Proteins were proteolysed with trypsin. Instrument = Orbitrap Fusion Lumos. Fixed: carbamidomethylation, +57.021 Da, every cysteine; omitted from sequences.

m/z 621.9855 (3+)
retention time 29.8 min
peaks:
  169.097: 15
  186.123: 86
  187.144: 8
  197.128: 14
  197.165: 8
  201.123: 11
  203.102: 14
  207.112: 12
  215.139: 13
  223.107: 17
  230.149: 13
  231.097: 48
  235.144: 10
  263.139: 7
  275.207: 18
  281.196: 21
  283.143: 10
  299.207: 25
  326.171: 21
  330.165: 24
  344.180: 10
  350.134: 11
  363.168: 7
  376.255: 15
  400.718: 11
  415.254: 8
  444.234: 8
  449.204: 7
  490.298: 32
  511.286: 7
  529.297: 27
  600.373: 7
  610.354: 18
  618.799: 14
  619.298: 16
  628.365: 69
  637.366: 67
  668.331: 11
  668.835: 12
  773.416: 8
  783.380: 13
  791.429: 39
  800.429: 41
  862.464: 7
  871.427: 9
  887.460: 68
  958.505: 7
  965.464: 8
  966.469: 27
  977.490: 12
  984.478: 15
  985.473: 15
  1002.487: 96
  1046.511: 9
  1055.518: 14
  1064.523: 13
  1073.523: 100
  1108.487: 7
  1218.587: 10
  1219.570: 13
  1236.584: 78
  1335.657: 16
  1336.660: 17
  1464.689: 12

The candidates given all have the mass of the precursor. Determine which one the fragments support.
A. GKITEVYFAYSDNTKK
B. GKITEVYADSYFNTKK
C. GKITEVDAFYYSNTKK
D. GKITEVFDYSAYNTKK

B, i.e. GKITEVYADSYFNTKK.

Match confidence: high
Assignments:
169.10: b2-17
186.12: b2
187.14: IT-28 internal
197.13: IT-18 internal
203.10: TE-28 internal
215.14: IT internal
230.15: TK internal
231.10: TE internal
235.14: VY-28 internal
263.14: VY internal
275.21: y2
281.20: b3-18
299.21: b3
326.17: ITE-18 internal
330.17: TEV internal
344.18: ITE internal
350.13: YAD internal
363.17: FNT internal
376.26: y3
400.72: y6^2
444.23: y7^2
449.20: VYAD internal
490.30: y4
511.29: b5-18
529.30: b5
600.37: a6
610.35: b6-18
618.80: y10^2
619.30: y10^2 iso1
628.37: b6
637.37: y5
668.33: y11^2
668.84: y11^2 iso1
773.42: b7-18
783.38: y13^2
791.43: b7
800.43: y6
862.46: b8
887.46: y7
977.49: b9
984.48: y8-18
985.47: y8-18 iso1
1002.49: y8
1046.51: b10-18
1055.52: y9-18
1064.52: b10
1073.52: y9
1218.59: y10-18
1219.57: y10-17
1236.58: y10
1335.66: y11
1336.66: y11 iso1
1464.69: y12